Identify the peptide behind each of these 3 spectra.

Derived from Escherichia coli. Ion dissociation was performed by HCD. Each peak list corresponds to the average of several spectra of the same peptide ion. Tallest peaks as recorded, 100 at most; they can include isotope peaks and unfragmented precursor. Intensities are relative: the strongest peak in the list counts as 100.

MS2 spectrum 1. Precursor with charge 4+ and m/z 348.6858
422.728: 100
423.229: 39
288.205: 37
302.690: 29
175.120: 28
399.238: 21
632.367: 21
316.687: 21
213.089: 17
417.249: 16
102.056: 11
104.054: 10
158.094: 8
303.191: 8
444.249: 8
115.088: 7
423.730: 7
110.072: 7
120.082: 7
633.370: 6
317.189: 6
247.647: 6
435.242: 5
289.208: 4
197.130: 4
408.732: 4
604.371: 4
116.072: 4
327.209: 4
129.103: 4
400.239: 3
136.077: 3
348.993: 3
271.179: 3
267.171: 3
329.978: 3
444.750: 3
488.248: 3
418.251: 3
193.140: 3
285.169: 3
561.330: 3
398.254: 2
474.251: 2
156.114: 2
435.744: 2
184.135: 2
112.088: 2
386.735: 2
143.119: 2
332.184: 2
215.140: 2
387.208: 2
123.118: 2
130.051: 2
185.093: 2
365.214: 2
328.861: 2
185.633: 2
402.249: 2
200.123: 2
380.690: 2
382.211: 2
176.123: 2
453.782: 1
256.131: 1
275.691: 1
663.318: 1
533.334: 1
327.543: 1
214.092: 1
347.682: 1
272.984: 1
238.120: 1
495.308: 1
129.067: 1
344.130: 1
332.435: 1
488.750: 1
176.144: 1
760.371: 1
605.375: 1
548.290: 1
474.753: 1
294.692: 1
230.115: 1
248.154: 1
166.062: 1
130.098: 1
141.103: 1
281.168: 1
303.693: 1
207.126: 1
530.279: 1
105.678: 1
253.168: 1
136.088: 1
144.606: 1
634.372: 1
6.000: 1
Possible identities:
1) AGRLPHPDMEIR [0.99]
Fragment annotation: 102.056 is E immonium, 104.054 is M immonium, 110.072 is H immonium, 112.088 is R-NH3 immonium, 129.067 is b2, 144.606 is y2^2+, 158.094 is y1-NH3, 175.120 is y1, 176.123 is y1 isotope, 185.093 is internal-PD-CO, 200.123 is y3-H2O^2+, 213.089 is internal-PD, 214.092 is internal-PD isotope, 248.154 is b5^2+, 271.179 is y2-NH3, 285.169 is b3, 288.205 is y2, 289.208 is y2 isotope, 316.687 is b6^2+, 317.189 is b6^2+ isotope, 344.130 is internal-PDM, 365.214 is b7^2+, 380.690 is y6^2+, 398.254 is b4, 399.238 is y3-H2O, 400.239 is y3-H2O isotope, 417.249 is y3, 418.251 is y3 isotope, 422.728 is b8^2+, 423.229 is b8^2+ isotope, 423.730 is b8^2+ 2nd isotope, 488.248 is b9^2+, 488.750 is b9^2+ isotope, 495.308 is b5, 530.279 is y4-H2O, 548.290 is y4, 604.371 is a6, 605.375 is a6 isotope, 632.367 is b6, 633.370 is b6 isotope, 634.372 is b6 2nd isotope, 663.318 is y5, 760.371 is y6

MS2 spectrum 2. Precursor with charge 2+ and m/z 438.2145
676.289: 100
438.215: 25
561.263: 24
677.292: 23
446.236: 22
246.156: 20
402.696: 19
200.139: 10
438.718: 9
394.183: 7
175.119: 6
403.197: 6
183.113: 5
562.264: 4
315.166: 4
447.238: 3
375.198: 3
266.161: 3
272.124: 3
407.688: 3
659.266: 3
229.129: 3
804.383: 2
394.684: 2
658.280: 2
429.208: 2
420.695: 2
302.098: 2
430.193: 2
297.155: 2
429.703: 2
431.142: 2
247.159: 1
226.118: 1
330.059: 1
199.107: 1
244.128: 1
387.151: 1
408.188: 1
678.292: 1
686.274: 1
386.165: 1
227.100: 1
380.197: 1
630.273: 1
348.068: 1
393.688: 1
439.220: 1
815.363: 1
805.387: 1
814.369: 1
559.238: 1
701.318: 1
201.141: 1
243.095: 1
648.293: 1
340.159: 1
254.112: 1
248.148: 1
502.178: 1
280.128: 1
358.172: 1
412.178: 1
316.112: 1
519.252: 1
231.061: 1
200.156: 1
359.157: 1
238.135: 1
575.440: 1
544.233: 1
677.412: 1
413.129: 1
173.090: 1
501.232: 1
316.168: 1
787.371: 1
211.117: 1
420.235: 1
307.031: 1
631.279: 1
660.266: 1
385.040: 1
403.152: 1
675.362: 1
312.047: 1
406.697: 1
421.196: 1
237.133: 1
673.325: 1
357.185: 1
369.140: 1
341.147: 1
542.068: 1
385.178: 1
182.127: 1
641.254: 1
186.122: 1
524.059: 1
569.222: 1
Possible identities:
1) AKDDAEAR [0.99]
Fragment annotation: 175.119 is y1, 182.127 is b2-H2O, 183.113 is b2-NH3, 200.139 is b2, 201.141 is b2 isotope, 229.129 is y2-NH3, 231.061 is internal-DD, 244.128 is internal-KD, 246.156 is y2, 247.159 is y2 isotope, 254.112 is internal-AEA-H2O, 272.124 is internal-AEA, 297.155 is b3-H2O, 302.098 is internal-DDA, 315.166 is b3, 316.112 is internal-DAE, 316.168 is b3 isotope, 357.185 is y3-H2O, 358.172 is y3-NH3, 359.157 is internal-KDD, 375.198 is y3, 387.151 is internal-DAEA, 393.688 is y7-H2O^2+, 394.183 is y7-NH3^2+, 394.684 is y7-NH3^2+ isotope, 402.696 is y7^2+, 403.197 is y7^2+ isotope, 412.178 is b4-H2O, 429.208 is precursor-H2O^2+, 429.703 is precursor-NH3^2+, 430.193 is b4, 431.142 is internal-DDAE, 438.215 is precursor^2+, 438.718 is precursor^2+ isotope, 439.220 is precursor^2+ 2nd isotope, 446.236 is y4, 447.238 is y4 isotope, 501.232 is b5, 544.233 is y5-NH3, 561.263 is y5, 562.264 is y5 isotope, 630.273 is b6, 631.279 is b6 isotope, 658.280 is y6-H2O, 659.266 is y6-NH3, 660.266 is y6-NH3 isotope, 676.289 is y6, 677.292 is y6 isotope, 678.292 is y6 2nd isotope, 804.383 is y7, 805.387 is y7 isotope

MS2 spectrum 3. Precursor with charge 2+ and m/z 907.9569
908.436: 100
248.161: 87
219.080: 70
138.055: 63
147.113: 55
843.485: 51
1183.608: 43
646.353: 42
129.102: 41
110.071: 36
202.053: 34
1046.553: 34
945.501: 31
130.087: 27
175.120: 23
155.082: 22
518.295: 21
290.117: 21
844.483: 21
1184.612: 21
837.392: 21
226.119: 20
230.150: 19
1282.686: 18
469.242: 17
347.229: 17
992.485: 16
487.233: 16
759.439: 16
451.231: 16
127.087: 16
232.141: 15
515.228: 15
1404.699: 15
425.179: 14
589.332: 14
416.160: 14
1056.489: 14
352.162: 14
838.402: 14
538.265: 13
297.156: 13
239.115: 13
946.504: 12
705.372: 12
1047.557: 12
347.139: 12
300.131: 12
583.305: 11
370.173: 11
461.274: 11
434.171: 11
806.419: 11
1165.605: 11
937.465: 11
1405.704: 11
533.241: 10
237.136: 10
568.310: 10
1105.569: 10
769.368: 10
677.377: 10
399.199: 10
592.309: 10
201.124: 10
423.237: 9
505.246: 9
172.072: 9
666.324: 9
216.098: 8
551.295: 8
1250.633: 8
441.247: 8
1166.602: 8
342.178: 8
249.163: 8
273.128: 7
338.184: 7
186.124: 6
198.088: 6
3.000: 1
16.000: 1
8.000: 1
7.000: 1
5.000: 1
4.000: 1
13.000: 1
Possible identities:
1) AM[Oxidation]AGSVVHTGEIGAGNVTK [0.99]
Fragment annotation: 110.071 is H immonium, 129.102 is y1-H2O, 130.087 is y1-NH3, 147.113 is y1, 155.082 is b2-CH4SO, 172.072 is internal-GN, 198.088 is internal-AGS-H2O, 201.124 is internal-VT, 216.098 is internal-AGS, 219.080 is b2, 226.119 is b3-CH4SO, 230.150 is y2-H2O, 237.136 is internal-VH, 239.115 is internal-HT, 248.161 is y2, 249.163 is y2 isotope, 290.117 is b3, 300.131 is internal-GAGN, 338.184 is internal-VHT, 342.178 is internal-AGNV, 347.139 is b4, 347.229 is y3, 370.173 is b5-CH4SO, 416.160 is b5-H2O, 423.237 is internal-SVVH, 425.179 is internal-HTGE, 434.171 is b5, 461.274 is y4, 469.242 is b6-CH4SO, 505.246 is a6, 515.228 is b6-H2O, 518.295 is y5, 533.241 is b6, 568.310 is b7-CH4SO, 583.305 is y12-H2O^2+, 589.332 is y6, 592.309 is y12^2+, 646.353 is y7, 705.372 is b8-CH4SO, 759.439 is y8, 769.368 is b8, 806.419 is b9-CH4SO, 945.501 is y10, 946.504 is y10 isotope, 992.485 is b11-CH4SO, 1046.553 is y11, 1047.557 is y11 isotope, 1056.489 is b11, 1105.569 is b12-CH4SO, 1165.605 is y12-H2O, 1166.602 is y12-H2O isotope, 1183.608 is y12, 1184.612 is y12 isotope, 1282.686 is y13, 1404.699 is b16-CH4SO, 1405.704 is b16-CH4SO isotope